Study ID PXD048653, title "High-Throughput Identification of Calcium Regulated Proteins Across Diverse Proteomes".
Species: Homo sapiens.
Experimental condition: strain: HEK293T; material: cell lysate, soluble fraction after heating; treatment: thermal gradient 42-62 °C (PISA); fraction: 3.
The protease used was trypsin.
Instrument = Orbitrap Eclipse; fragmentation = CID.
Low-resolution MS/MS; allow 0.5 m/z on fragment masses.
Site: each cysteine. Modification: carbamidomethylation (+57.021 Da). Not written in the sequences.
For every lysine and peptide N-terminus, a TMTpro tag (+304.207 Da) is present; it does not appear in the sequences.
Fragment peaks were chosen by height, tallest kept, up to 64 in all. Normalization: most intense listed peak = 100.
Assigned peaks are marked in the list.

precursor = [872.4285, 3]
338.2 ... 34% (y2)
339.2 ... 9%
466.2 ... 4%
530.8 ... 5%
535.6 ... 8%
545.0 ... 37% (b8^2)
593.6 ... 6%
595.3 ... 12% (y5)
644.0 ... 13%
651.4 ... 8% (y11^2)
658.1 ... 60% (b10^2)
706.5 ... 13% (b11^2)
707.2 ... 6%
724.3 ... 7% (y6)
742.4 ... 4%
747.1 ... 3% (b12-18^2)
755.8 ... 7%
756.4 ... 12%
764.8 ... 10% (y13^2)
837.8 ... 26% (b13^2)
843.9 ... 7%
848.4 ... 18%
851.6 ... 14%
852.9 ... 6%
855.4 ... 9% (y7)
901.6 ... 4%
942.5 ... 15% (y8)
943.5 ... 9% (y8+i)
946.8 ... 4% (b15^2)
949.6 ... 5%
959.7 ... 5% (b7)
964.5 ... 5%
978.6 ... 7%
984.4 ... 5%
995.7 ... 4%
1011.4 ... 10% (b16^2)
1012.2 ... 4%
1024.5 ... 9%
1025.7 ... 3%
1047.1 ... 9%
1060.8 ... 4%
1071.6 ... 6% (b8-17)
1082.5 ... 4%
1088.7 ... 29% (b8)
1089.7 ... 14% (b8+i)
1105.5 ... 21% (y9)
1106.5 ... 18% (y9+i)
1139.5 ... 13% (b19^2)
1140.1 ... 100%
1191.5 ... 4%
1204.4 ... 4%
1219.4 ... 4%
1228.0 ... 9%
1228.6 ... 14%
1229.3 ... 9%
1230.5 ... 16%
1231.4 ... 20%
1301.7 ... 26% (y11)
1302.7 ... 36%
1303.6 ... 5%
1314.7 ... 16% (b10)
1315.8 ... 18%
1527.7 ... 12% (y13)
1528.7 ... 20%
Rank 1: RGPVSGTEPEPVYSMEAADYR - very strong, 99%
Modifications: only the fixed ones | Elemental formula: C107[13C]7H176N28[15N]2O38S | Theoretical neutral mass: 2614.2658 Da | Precursor error: -0.8 ppm | Intensity explained: 49% | Backbone bonds with an ion: 10 of 20 | Taxon: Homo sapiens | Neutral mass: 2614.264 Da | Specificity: one end was not made by the enzyme